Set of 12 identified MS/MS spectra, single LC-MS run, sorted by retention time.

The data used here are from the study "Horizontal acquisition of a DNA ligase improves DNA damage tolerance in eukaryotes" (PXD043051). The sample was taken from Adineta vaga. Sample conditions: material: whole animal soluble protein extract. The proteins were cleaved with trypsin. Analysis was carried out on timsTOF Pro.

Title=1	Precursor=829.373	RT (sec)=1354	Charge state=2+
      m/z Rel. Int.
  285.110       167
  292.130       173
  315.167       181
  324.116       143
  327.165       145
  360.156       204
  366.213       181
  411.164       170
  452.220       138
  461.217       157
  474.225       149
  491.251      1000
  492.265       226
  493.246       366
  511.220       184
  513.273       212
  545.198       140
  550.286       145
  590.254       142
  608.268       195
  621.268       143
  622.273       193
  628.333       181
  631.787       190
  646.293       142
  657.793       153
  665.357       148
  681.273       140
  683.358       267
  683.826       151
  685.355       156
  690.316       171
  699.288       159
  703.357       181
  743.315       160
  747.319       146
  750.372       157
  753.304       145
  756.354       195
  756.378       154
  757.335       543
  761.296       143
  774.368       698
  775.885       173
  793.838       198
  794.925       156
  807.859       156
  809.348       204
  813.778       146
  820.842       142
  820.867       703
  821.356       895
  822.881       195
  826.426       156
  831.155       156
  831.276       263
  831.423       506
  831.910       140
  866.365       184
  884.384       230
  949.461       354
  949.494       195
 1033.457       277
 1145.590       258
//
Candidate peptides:
  YGASTQFEPADC[+57.0215]RR: 90%
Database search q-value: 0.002
Measured neutral mass: 1656.731 Da
Residues whose order the peaks leave open: Y1-A3, S4-Q6, F7-E8, P9-D11, C12-R14
What each peak is: [(292.130, "b3"), (474.225, "y3-NH3"), (491.251, "y3"), (590.254, "b6-H2O"), (608.268, "b6"), (631.787, "y10-NH3^2"), (756.354, "y6-H2O"), (757.335, "y6-NH3"), (774.368, "y6"), (820.867, "p-NH3^2"), (866.365, "b8-H2O"), (884.384, "b8"), (1033.457, "y8-NH3")]

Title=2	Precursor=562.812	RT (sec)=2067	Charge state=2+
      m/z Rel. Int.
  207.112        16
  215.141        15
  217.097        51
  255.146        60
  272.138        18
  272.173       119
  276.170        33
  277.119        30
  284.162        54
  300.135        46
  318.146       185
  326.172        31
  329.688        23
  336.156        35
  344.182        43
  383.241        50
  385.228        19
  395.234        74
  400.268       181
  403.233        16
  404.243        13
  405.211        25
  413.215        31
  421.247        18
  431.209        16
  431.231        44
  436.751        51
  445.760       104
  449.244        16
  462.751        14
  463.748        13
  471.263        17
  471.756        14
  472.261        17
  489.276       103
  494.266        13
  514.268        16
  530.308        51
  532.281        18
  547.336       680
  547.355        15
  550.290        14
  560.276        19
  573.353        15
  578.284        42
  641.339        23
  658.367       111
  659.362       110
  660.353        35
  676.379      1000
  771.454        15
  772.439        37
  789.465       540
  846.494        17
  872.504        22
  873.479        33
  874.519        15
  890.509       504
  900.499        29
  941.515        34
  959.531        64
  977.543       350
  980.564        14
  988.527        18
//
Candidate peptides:
  FSTLEFKPR: 99%
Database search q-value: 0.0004
Measured neutral mass: 1123.609 Da
Residues whose order the peaks leave open: P8-R9
What each peak is: [(207.112, "a2"), (215.141, "TL internal"), (217.097, "b2-H2O"), (255.146, "y2-NH3"), (272.173, "y2"), (276.170, "FK internal"), (277.119, "EF internal"), (318.146, "b3-H2O"), (326.172, "TLE-H2O internal"), (329.688, "y5-H2O^2"), (336.156, "b3"), (344.182, "TLE internal"), (383.241, "y3-NH3"), (395.234, "y6^2"), (400.268, "y3"), (405.211, "EFK internal"), (421.247, "a4"), (431.231, "b4-H2O"), (436.751, "y7-H2O^2"), (445.760, "y7^2"), (449.244, "b4"), (489.276, "y8^2"), (530.308, "y4-NH3"), (547.336, "y4"), (550.290, "a5"), (560.276, "b5-H2O"), (578.284, "b5"), (658.367, "y5-H2O"), (676.379, "y5"), (771.454, "y6-H2O"), (772.439, "y6-NH3"), (789.465, "y6"), (872.504, "y7-H2O"), (873.479, "y7-NH3"), (890.509, "y7"), (959.531, "y8-H2O"), (977.543, "y8")]

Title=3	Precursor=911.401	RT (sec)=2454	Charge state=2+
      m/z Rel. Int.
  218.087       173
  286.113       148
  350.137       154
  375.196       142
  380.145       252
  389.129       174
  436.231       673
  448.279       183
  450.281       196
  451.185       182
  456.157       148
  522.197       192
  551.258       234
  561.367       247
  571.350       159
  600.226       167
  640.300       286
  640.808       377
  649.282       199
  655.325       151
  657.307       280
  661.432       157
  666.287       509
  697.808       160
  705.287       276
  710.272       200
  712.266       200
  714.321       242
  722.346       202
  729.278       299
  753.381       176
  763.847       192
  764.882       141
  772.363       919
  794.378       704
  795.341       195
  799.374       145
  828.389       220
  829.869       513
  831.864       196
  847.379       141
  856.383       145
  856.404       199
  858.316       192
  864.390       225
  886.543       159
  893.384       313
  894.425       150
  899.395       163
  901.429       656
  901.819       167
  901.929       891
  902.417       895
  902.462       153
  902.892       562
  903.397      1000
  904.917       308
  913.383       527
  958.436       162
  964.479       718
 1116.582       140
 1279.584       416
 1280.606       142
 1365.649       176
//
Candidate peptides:
  YDTYGEEGLKDDFNR: 99%
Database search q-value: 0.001
Measured neutral mass: 1820.787 Da
Residues whose order the peaks leave open: G8-L9, F13-R15
What each peak is: [(350.137, "YGE internal"), (380.145, "b3"), (436.231, "y3"), (451.185, "TYGE internal"), (551.258, "y4"), (600.226, "b5"), (640.300, "y11^2"), (666.287, "y5"), (729.278, "b6"), (763.847, "y13-NH3^2"), (772.363, "y13^2"), (794.378, "y6"), (829.869, "y14^2"), (858.316, "b7"), (902.892, "p-NH3^2"), (903.397, "p-NH3^2+i"), (964.479, "y8"), (1279.584, "y11")]

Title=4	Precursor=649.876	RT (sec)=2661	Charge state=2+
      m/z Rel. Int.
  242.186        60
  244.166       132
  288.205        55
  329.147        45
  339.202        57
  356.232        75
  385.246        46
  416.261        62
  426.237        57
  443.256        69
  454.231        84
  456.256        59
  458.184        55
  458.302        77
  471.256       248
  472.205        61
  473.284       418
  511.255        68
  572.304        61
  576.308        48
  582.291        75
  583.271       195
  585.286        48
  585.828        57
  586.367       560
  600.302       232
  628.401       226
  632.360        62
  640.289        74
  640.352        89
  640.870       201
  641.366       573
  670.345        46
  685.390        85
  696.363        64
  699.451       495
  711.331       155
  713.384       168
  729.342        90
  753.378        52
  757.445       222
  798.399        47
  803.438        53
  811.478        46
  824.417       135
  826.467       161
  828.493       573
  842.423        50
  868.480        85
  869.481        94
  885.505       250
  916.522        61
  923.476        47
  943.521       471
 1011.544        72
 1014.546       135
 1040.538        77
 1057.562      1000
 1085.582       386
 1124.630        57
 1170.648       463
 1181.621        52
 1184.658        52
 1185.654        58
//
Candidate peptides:
  KLNDELLGQLR: 99%
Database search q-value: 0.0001
Measured neutral mass: 1297.737 Da
Residues whose order the peaks leave open: none
What each peak is: [(242.186, "b2"), (288.205, "y2"), (339.202, "b3-NH3"), (356.232, "b3"), (416.261, "y3"), (454.231, "b4-NH3"), (456.256, "y4-NH3"), (471.256, "b4"), (472.205, "LNDE internal"), (473.284, "y4"), (572.304, "a5"), (582.291, "b5-H2O"), (583.271, "b5-NH3"), (585.828, "y10^2"), (586.367, "y5"), (600.302, "b5"), (640.870, "p-H2O^2"), (641.366, "p-NH3^2"), (685.390, "a6"), (696.363, "b6-NH3"), (699.451, "y6"), (713.384, "b6"), (826.467, "b7"), (828.493, "y7"), (943.521, "y8"), (1011.544, "b9"), (1040.538, "y9-NH3"), (1057.562, "y9"), (1124.630, "b10"), (1170.648, "y10")]

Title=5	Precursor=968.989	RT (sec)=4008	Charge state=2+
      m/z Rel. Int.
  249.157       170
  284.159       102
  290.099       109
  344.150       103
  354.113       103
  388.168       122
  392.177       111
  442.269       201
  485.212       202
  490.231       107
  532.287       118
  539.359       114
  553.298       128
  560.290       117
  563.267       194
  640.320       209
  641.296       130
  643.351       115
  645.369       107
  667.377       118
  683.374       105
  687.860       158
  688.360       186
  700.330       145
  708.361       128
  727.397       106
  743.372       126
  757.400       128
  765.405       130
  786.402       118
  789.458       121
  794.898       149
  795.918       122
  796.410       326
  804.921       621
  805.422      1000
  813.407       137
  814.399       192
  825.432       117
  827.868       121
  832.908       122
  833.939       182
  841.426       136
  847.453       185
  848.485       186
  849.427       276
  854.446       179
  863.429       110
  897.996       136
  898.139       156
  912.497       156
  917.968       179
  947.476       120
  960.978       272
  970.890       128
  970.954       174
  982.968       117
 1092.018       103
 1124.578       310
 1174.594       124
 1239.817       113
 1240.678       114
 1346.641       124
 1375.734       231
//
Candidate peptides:
  DNVPHHLFSYINPLDR: 90%
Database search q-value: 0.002
Measured neutral mass: 1935.963 Da
Residues whose order the peaks leave open: D1-N2, P4-H5, F8-Y10, I11-R16
What each peak is: [(563.267, "b5"), (687.860, "y11^2"), (688.360, "y11^2+i"), (700.330, "b6"), (727.397, "y6"), (795.918, "y13-H2O^2"), (796.410, "y13-NH3^2"), (804.921, "y13^2"), (805.422, "y13^2+i"), (813.407, "b7"), (854.446, "y14^2"), (1124.578, "y9")]

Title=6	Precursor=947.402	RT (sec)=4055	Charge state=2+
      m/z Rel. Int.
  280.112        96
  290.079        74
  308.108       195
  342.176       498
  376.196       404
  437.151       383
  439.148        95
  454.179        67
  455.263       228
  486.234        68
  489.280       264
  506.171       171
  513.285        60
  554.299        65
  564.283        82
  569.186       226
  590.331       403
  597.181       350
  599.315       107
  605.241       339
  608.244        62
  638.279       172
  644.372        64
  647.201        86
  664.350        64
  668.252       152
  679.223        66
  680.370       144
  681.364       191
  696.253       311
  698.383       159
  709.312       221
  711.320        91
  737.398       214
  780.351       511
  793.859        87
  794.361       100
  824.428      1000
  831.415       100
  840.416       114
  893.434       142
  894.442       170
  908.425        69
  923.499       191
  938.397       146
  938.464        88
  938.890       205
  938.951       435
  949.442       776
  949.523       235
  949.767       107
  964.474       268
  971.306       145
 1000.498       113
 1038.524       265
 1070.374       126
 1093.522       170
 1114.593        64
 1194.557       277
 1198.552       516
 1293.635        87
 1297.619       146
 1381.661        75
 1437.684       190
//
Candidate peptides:
  C[+57.0215]FEC[+57.0215]VC[+57.0215]DVSFTLSNR: 99%
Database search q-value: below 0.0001
Measured neutral mass: 1892.789 Da
Residues whose order the peaks leave open: C1-F2, S13-R15
What each peak is: [(280.112, "a2"), (308.108, "b2"), (376.196, "y3"), (437.151, "b3"), (489.280, "y4"), (569.186, "a4"), (590.331, "y5"), (597.181, "b4"), (668.252, "a5"), (696.253, "b5"), (737.398, "y6"), (793.859, "y13^2"), (794.361, "y13^2+i"), (824.428, "y7"), (923.499, "y8"), (938.397, "p-H2O^2"), (938.890, "p-NH3^2"), (971.306, "b7"), (1038.524, "y9"), (1070.374, "b8"), (1198.552, "y10"), (1297.619, "y11")]
Another precursor seems to contribute: VNQIGSVTEAIAAC[+57.0215]TMAR, charge 2, m/z 946.47; its peaks: b3 342.176, b4 455.263, b6 599.315, y5 638.279, b7 698.383, y6 709.312, y7 780.351, y8 893.434, y9 964.474, y10 1093.522, y11 1194.557, y12 1293.635, y14 1437.684

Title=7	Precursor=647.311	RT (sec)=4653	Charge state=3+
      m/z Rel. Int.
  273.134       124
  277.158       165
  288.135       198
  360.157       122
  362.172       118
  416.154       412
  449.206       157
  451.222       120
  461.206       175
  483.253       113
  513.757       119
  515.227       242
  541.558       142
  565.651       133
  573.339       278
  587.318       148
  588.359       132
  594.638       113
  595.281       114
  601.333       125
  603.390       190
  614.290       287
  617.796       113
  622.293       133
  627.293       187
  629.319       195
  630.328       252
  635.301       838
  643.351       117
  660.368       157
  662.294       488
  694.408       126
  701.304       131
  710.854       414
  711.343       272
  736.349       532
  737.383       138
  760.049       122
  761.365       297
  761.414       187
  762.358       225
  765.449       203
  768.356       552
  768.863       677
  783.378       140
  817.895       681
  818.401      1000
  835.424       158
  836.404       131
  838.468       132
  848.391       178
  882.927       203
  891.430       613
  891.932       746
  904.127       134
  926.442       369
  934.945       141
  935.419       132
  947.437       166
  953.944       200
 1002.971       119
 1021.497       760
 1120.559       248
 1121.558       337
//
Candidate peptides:
  ASFVDYHVWVTPFDEK: 99%
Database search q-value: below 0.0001
Measured neutral mass: 1938.911 Da
Residues whose order the peaks leave open: P12-K16
What each peak is: [(288.135, "b3-H2O"), (360.157, "PFD internal"), (362.172, "FVD internal"), (416.154, "DYH internal"), (449.206, "SFVD internal"), (451.222, "b8-H2O^2"), (461.206, "TPFD internal"), (515.227, "VDYH internal"), (629.319, "y10^2"), (635.301, "y5"), (710.854, "y11^2"), (736.349, "y6"), (768.356, "y12^2"), (768.863, "y12^2+i"), (817.895, "y13^2"), (818.401, "y7-NH3"), (835.424, "y7"), (882.927, "y14-NH3^2"), (891.430, "y14^2"), (891.932, "y14^2+i"), (926.442, "y15-NH3^2"), (934.945, "y15^2"), (1021.497, "y8"), (1120.559, "y9"), (1121.558, "y9+i")]

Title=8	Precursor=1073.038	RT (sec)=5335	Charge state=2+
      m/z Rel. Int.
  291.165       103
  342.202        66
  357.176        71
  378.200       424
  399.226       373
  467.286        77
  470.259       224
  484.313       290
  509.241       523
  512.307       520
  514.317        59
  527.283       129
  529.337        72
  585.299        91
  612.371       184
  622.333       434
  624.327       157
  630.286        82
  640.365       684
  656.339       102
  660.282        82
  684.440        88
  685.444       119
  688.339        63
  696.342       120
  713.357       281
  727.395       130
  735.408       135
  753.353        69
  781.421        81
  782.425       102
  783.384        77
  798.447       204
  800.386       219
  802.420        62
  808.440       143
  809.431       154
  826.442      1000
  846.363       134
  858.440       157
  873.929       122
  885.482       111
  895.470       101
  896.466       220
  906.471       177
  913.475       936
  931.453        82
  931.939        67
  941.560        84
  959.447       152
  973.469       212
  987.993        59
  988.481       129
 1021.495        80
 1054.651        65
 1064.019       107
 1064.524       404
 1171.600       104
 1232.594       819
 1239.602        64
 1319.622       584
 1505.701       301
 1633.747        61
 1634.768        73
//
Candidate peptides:
  GILDLQWSPNDGNLLMSSGK: 99%
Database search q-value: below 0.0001
Measured neutral mass: 2144.061 Da
Residues whose order the peaks leave open: G1-I2, P9-N10, G12-N13, S18-K20
What each peak is: [(291.165, "y3"), (342.202, "ILD internal"), (357.176, "DLQ internal"), (378.200, "y4"), (399.226, "b4"), (470.259, "LDLQ internal"), (484.313, "a5"), (509.241, "y5"), (512.307, "b5"), (612.371, "a6"), (622.333, "y6"), (640.365, "b6"), (735.408, "y7"), (753.353, "y14^2"), (798.447, "a7"), (808.440, "b7-H2O"), (809.431, "b7-NH3"), (826.442, "b7"), (873.929, "y16^2"), (885.482, "a8"), (895.470, "b8-H2O"), (896.466, "b8-NH3"), (906.471, "y9"), (913.475, "b8"), (931.453, "y17^2"), (987.993, "y18^2"), (1021.495, "y10"), (1064.019, "p-H2O^2"), (1064.524, "p-NH3^2"), (1232.594, "y12"), (1239.602, "b11"), (1319.622, "y13"), (1505.701, "y14"), (1633.747, "y15")]

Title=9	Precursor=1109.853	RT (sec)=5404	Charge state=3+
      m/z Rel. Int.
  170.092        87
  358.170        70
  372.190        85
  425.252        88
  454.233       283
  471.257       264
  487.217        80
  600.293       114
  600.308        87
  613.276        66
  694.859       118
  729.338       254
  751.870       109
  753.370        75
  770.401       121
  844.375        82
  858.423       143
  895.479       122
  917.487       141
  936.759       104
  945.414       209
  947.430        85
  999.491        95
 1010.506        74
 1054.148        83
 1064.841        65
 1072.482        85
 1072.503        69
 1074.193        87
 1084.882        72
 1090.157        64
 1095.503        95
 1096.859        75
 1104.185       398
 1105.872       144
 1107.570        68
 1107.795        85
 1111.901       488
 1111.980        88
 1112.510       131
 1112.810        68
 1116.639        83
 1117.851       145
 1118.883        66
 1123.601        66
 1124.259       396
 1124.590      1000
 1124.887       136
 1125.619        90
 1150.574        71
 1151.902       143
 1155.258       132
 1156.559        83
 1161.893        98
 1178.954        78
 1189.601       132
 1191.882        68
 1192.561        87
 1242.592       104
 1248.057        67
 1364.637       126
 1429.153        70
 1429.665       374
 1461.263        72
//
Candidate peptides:
  IGSNVEEDTANGFFMNVNHQIDYAC[+57.0215]QLLK: 90%
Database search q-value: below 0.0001
Measured neutral mass: 3326.537 Da
Residues whose order the peaks leave open: I1-N4, N11-M15, N16-V17, H19-Q20, Y23-K29
What each peak is: [(372.190, "b4"), (454.233, "b5-NH3"), (471.257, "b5"), (600.293, "b6"), (694.859, "y11^2"), (729.338, "b7"), (751.870, "y12^2"), (844.375, "b8"), (858.423, "y14^2"), (895.479, "y7"), (945.414, "b9"), (1010.506, "y8"), (1104.185, "p-NH3^3"), (1123.601, "y9"), (1156.559, "y19^2"), (1242.592, "y21^2"), (1364.637, "y23^2"), (1429.153, "y24^2")]

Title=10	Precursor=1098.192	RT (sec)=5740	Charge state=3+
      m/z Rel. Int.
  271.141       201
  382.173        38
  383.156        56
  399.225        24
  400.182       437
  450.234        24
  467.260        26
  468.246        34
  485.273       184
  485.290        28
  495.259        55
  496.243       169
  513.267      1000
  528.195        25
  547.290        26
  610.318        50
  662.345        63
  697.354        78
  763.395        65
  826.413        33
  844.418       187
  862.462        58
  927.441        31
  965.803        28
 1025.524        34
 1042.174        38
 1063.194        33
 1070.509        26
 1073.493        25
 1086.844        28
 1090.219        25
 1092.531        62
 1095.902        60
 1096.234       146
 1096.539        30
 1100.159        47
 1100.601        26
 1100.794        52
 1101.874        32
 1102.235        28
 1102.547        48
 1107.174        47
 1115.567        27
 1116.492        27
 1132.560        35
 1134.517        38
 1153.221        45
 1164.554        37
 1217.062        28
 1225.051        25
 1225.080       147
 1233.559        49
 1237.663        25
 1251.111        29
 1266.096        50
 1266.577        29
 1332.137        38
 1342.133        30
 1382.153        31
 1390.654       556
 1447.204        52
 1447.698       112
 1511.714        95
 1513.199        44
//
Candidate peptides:
  NGVELPSFPASVDTMHDIEVEYVTFPGWR: 90%
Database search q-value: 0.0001
Measured neutral mass: 3291.554 Da
Residues whose order the peaks leave open: N1-V3, P9-E21, F25-R29
What each peak is: [(271.141, "b3"), (382.173, "b4-H2O"), (383.156, "b4-NH3"), (399.225, "GVEL internal"), (400.182, "b4"), (485.273, "a5"), (495.259, "b5-H2O"), (496.243, "b5-NH3"), (513.267, "b5"), (610.318, "b6"), (662.345, "y5"), (697.354, "b7"), (763.395, "y6"), (826.413, "b8-H2O"), (844.418, "b8"), (862.462, "y7"), (1025.524, "y8"), (1092.531, "p-NH3^3"), (1134.517, "b21^2"), (1225.080, "y21^2"), (1342.133, "y23^2"), (1382.153, "y24-NH3^2"), (1390.654, "y24^2"), (1447.204, "y25^2"), (1447.698, "y25^2+i"), (1511.714, "y26^2")]

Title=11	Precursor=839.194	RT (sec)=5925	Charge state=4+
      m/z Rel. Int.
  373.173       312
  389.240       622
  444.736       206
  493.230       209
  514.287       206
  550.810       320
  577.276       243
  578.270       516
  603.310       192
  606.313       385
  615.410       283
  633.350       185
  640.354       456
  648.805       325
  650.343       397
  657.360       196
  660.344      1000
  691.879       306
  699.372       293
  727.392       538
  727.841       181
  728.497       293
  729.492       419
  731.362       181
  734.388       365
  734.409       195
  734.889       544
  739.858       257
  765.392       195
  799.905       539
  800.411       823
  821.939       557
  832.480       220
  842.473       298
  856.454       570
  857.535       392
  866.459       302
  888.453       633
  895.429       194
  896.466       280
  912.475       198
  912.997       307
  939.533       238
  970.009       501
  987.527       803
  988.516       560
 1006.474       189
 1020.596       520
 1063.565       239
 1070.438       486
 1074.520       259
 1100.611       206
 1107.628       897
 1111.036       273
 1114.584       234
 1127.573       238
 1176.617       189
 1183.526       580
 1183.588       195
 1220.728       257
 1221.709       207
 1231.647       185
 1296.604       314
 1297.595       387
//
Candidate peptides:
  RNELFLDVIESVNLLMSQQGQVLSTHVAGR: 90%
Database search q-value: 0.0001
Measured neutral mass: 3352.747 Da
Residues whose order the peaks leave open: R1-F5, L6-D7, E10-V12, S17-Q21, V22-L23, T25-R30
What each peak is: [(444.736, "b7^2"), (550.810, "b9^2"), (606.313, "b10-H2O^2"), (640.354, "y6"), (650.343, "b11-NH3^2"), (660.344, "b5"), (699.372, "b12-H2O^2"), (727.392, "y7"), (734.388, "y14^2"), (734.889, "y14^2+i"), (765.392, "b13^2"), (799.905, "y15^2"), (800.411, "y15^2+i"), (821.939, "b14^2"), (856.454, "y16^2"), (888.453, "b7"), (912.997, "y17^2"), (939.533, "y9"), (970.009, "y18^2"), (987.527, "b8"), (1100.611, "b9"), (1127.573, "y21^2")]

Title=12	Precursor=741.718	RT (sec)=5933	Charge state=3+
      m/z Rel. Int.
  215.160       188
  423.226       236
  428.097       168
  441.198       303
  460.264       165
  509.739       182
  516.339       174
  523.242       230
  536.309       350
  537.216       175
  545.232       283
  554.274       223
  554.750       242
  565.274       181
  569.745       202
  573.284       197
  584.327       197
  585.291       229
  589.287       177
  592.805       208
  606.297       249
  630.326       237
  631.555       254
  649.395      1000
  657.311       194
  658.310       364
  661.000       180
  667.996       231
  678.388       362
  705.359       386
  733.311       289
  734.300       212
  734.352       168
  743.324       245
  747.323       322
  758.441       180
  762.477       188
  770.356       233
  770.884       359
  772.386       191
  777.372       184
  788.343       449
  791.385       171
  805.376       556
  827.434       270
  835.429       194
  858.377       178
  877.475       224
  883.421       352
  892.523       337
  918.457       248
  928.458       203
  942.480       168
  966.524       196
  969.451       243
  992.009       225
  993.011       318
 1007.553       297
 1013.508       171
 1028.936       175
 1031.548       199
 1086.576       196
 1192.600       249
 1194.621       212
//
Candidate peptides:
  TLENFAEIIDADEILLFEK: 90%
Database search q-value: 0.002
Measured neutral mass: 2222.132 Da
Residues whose order the peaks leave open: T1-E7, D10-E13, F17-K19
What each peak is: [(423.226, "y3"), (441.198, "b4-NH3"), (536.309, "y4"), (649.395, "y5"), (762.477, "y6"), (788.343, "b7-NH3"), (805.376, "b7"), (918.457, "b8"), (1031.548, "b9"), (1192.600, "y10")]